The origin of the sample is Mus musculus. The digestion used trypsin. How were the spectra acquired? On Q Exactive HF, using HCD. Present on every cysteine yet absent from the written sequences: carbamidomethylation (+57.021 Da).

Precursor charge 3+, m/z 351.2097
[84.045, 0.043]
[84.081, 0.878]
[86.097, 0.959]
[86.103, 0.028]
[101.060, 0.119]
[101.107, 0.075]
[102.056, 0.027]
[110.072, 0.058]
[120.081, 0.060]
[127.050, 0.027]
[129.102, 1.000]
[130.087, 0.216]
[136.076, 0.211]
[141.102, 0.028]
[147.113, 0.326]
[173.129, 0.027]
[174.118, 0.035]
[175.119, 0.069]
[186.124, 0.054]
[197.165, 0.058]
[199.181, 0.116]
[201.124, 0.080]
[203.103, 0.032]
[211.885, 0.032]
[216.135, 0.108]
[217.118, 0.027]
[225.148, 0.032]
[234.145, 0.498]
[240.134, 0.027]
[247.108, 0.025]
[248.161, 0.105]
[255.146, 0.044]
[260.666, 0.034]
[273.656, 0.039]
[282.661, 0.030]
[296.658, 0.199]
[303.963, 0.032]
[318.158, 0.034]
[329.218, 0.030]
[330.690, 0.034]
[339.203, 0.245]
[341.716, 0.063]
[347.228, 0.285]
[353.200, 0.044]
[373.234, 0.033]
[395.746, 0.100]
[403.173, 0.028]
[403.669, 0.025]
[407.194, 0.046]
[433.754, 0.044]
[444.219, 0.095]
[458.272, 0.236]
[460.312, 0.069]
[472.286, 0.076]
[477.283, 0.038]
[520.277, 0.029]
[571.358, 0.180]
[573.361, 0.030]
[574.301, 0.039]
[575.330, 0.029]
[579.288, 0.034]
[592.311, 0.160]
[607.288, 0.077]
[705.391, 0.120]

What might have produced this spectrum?
GKKYDIISK (prob. 99%)

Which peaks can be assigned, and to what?
147.113  y1+
234.145  y2+
347.228  y3+
174.118  y3++
460.312  y4+
575.330  y5+
433.754  y7++
186.124  b2+
477.283  b4+
592.311  b5+
296.658  b5++
705.391  b6+
353.200  b6++
129.102  y1-H2O+
130.087  y1-NH3+
216.135  y2-H2O+
217.118  y2-NH3+
329.218  y3-H2O+
574.301  b5-H2O+
173.129  internal-IS-CO
201.124  internal-IS
407.194  internal-KYD
520.277  internal-KYDI
84.081  immonium K-NH3
86.097  immonium L/I
101.107  immonium K
136.076  immonium Y

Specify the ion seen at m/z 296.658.
The peak at m/z 296.658 is the ion b5++, which here means the first 5 residues (GKKYD), charge 2+.